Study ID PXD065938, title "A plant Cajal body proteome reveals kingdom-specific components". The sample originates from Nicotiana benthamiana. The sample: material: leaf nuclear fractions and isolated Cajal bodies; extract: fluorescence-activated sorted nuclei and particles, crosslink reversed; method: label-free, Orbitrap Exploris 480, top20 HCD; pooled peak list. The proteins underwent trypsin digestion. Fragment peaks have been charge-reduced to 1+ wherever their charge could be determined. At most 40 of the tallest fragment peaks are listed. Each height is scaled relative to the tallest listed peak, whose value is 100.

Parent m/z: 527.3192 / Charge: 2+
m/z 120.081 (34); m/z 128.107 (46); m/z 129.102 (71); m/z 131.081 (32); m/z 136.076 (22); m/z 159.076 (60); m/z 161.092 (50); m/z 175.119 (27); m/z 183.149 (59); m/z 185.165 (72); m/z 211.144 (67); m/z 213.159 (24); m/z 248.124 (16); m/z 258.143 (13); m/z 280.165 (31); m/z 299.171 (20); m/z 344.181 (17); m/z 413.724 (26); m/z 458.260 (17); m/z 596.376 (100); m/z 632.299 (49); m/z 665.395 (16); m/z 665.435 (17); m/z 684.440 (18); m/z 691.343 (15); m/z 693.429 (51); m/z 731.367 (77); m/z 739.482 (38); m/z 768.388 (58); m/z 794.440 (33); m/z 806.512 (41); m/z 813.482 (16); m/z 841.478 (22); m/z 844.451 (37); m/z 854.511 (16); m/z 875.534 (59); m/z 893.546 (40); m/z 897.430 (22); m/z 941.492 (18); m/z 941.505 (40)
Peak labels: y2+ (161.092), y3+ (248.124), y5+ (458.260), b2+ (159.076), b3+ (258.143), b6+ (596.376), b7+ (693.429), b8+ (806.512), b9+ (893.546), b9-H2O+ (875.534), a2+ (131.081), a7+ (665.435)
Suggested sequence: SAVKPIPLSAA (99%)
PTMs: none
Chemical formula: C48H84N12O14
Calculated mass: 1052.6230 Da
Matched intensity: 33%
Cleavages seen: 6 of 10